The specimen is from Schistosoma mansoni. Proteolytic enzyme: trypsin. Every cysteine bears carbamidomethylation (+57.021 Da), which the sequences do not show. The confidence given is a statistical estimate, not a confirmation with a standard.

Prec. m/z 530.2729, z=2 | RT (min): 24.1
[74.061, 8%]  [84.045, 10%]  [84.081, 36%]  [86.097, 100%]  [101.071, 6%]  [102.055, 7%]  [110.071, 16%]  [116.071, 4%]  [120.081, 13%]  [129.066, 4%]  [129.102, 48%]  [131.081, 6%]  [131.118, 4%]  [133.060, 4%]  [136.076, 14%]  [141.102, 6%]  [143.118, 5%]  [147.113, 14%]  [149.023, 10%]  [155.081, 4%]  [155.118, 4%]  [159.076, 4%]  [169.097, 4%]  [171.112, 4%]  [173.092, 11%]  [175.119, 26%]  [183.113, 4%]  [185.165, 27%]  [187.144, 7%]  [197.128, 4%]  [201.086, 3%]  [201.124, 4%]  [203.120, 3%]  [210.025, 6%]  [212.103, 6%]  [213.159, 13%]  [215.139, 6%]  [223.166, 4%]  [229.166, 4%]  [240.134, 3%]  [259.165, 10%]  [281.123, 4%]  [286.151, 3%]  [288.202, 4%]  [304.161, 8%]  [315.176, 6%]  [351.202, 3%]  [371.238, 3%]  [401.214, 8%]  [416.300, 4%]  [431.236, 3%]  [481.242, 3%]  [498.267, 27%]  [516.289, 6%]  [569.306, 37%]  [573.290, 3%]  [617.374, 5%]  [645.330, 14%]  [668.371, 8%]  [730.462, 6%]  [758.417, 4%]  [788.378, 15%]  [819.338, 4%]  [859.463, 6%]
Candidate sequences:
1) SAIGSAFHGGR (confidence 45%)
2) EATIENVQR (confidence 20%)
3) something unlisted (confidence 35%)
Neutral mass: 1058.531 Da
Labelled peaks (first sequence): 86.097 is L/I immonium | 110.071 is H immonium | 120.081 is F immonium | 131.081 is a2 | 159.076 is b2 | 175.119 is y1 | 573.290 is y5 | 788.378 is y8